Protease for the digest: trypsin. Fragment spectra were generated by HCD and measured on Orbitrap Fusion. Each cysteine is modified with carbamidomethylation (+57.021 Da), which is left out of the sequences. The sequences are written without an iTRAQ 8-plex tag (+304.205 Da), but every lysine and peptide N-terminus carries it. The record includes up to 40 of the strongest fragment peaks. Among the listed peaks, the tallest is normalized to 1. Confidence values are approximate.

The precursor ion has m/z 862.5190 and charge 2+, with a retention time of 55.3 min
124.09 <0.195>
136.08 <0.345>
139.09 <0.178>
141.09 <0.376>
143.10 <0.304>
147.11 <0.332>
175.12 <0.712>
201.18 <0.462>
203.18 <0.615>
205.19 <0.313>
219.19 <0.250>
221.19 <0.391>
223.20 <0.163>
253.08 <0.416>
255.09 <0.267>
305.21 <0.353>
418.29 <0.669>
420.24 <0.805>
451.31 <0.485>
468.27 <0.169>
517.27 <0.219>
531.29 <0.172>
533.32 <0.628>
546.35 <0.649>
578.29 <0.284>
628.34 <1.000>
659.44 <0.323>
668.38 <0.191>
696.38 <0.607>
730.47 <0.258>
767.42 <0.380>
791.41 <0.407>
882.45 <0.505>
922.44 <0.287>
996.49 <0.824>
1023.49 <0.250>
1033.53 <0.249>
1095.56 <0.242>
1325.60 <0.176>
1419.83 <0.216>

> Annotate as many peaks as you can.
mz,ion
451.31,y1
418.29,b1
546.35,b2
659.44,b3
730.47,b4
305.21,whole tag

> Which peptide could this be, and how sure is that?
1. LQIAATELEK (confidence 0.99)

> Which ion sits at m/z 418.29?
The signal at m/z 418.29 corresponds to b1, namely the first residue (L), charge 1+.

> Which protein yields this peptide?
Troponin I, cardiac muscle (TNNI2, Q4JH15), residues 23 to 32 (shared; other genes: 5).

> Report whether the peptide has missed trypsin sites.
It has none.